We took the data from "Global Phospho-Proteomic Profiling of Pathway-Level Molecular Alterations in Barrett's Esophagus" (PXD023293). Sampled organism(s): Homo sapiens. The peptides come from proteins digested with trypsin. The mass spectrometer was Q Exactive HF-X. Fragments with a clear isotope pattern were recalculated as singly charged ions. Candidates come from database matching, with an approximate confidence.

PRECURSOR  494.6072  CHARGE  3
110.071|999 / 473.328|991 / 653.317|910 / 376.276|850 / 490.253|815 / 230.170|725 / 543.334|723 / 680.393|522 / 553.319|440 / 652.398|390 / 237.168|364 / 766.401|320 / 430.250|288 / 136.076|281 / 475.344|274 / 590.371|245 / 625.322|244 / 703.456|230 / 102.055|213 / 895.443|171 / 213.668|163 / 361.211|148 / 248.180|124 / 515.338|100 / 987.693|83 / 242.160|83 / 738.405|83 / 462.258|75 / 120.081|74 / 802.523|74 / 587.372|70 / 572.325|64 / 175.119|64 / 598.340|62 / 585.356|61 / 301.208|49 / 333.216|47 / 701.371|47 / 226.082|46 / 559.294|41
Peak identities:
| m/z | ion |
|---|---|
| 376.276 | y1 +K(+229.16) |
| 473.328 | y2 +P |
| 237.168 | y2++ |
| 587.372 | y3 +N |
| 361.211 | b1 +(+229.16)-M |
| 490.253 | b2 +E |
| 653.317 | b3 +Y |
| 766.401 | b4 +L |
| 895.443 | b5 +E |
| 333.216 | a1 |
| 462.258 | a2 |
| 625.322 | a3 |
| 738.405 | a4 |
| 102.055 | imm E |
| 136.076 | imm Y |
| 230.170 | whole tag |
Leading candidate: (+229.16)-MEYLENPK(+229.16) (very strong)
Modified residues: a TMT 6/10/11-plex tag on the N-terminus and a TMT 6/10/11-plex tag on K8
Chemical formula: C61[13C]8H110N12[15N]2O19S
Calculated monoisotopic mass: 1480.8001 Da
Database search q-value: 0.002
Observed mass: 1480.800 Da
Specificity: one end was not made by the enzyme
Order not fixed by the main ion series: none